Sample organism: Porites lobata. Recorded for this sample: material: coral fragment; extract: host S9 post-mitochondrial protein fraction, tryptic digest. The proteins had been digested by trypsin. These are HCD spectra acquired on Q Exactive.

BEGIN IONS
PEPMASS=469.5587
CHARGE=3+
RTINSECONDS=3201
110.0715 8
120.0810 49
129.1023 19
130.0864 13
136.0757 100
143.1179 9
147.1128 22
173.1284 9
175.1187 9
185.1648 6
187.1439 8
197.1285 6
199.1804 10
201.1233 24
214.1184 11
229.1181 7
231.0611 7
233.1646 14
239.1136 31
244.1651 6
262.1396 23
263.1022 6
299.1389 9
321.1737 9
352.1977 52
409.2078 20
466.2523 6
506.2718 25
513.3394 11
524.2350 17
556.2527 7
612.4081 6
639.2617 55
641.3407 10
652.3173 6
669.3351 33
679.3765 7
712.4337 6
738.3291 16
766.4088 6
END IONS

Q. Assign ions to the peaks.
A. y1 (147.11), y2 (262.14), y3 (409.21), y4 (524.24), y5 (639.26), y6 (738.33), b2 (239.11), b3 (352.20), b5 (506.27), b6 (669.34), y1-H2O (129.10), y1-NH3 (130.09), a6 (641.34), int(DD) (231.06), int(DF) (263.10), imm H (110.07), imm F (120.08), imm Y (136.08)

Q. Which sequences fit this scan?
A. THLPGYVDDFDK - firm